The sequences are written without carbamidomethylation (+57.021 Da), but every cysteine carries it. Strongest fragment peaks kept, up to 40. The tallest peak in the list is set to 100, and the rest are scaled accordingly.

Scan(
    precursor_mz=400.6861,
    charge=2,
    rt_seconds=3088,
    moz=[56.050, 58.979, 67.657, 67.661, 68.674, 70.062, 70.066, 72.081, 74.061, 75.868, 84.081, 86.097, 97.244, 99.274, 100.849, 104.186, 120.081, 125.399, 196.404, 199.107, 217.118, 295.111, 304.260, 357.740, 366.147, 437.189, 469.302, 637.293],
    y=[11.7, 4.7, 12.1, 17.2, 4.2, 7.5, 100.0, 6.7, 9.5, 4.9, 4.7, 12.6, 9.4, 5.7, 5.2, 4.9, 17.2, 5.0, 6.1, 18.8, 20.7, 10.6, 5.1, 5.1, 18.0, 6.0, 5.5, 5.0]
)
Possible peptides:
1. M[Oxidation]FAAFPT: very likely, 95%
Modifications: oxidation on M1 | Theoretical neutral mass: 799.3575 Da | Precursor error: +0.2 ppm | Share of listed intensity explained: 58% | Precursor neutral mass: 799.358 Da
Ion assignments: 217.118 -> y2, 295.111 -> b2, 366.147 -> b3, 437.189 -> b4, 199.107 -> y2-H2O, 70.066 -> imm(P), 74.061 -> imm(T), 120.081 -> imm(F)

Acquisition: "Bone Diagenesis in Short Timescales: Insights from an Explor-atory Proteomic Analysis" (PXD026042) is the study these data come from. This one is from Rattus rattus. Sample conditions: material: limb bone; extract: acid-insoluble guanidine hydrochloride extract. Digest: trypsin. Analysis was carried out on Q Exactive HF.